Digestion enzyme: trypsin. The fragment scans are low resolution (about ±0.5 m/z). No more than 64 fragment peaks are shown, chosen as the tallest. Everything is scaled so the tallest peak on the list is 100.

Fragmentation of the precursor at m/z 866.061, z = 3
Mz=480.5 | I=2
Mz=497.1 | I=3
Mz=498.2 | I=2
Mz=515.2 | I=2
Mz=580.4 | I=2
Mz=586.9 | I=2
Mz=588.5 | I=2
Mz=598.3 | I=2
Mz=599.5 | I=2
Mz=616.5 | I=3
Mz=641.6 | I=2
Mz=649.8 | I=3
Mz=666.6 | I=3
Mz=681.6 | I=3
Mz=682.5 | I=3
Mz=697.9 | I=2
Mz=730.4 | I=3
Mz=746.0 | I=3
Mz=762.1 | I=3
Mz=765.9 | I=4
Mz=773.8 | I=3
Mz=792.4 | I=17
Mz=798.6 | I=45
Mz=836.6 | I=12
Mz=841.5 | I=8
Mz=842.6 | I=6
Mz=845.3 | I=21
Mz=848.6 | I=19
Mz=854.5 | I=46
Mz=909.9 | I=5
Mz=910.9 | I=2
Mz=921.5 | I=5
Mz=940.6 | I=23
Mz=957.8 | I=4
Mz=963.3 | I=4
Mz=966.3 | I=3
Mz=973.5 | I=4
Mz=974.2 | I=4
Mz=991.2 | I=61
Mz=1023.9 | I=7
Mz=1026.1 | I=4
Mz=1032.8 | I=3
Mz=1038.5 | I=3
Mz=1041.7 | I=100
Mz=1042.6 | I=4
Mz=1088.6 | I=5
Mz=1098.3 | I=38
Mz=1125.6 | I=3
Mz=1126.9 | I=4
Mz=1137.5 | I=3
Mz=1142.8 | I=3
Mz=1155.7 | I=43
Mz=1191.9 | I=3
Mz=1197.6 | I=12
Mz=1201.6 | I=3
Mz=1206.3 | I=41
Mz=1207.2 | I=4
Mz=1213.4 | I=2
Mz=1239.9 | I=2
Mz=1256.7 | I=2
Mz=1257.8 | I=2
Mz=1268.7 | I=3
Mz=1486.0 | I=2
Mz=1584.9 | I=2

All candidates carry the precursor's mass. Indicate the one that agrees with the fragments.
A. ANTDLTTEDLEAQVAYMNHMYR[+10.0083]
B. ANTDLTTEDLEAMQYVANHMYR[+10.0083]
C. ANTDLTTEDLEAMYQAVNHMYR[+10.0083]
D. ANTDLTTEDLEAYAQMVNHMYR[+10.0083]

Choice D (ANTDLTTEDLEAYAQMVNHMYR[+10.0083]). For the b and y ions, the match counts are 11 for A, 11 for B, 11 for C and 13 for D.

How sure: 0.99
Peak assignments:
  515.2 b5
  580.4 y9++
  730.4 y5
  746.0 b14-H2O++
  762.1 y12++
  798.6 y20-H2O+++
  836.6 y21-H2O+++
  940.6 y15++
  991.2 y16++ or b18++
  1041.7 y17++
  1088.6 y8
  1098.3 y18++
  1155.7 y19++
  1197.6 b21-H2O++ or y20-NH3++
  1206.3 y20++